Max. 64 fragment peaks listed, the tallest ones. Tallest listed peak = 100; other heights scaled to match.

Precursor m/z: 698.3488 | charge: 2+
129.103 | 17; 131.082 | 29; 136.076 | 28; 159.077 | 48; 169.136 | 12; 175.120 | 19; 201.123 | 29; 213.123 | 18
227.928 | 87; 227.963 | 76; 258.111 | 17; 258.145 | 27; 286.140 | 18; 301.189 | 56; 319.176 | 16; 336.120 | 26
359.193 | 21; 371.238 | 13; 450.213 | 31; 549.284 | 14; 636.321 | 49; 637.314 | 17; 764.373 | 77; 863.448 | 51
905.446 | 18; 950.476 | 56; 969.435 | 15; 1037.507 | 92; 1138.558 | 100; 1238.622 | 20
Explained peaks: 131.08 [a2] | 159.08 [b2] | 175.12 [y1] | 201.12 [int VT] | 258.15 [b3] | 319.18 [y3] | 359.19 [b4] | 450.21 [y4] | 549.28 [y5] | 636.32 [y6] | 764.37 [y7] | 863.45 [y8] | 950.48 [y9] | 1037.51 [y10] | 1138.56 [y11]
Sequence: SAVTSSVQSVMGSR
Probability correct: 99%
Mods: none | Calculated mass: 1394.6824 Da | Precursor mass error: +0.5 ppm | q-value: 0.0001 | Precursor neutral mass: 1394.683 Da | Order not fixed by the main ion series: S1-A2, G12-S13

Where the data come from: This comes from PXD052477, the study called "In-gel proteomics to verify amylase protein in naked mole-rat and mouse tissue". Organisms in this study: Mus musculus and Heterocephalus glaber. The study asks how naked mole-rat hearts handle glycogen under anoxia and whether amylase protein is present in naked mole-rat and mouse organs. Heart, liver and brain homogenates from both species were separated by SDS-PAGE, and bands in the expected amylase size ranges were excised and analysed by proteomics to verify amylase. Digestion protease: trypsin. The peptide ions were fragmented by HCD; the mass spectrometer was Orbitrap Exploris 480.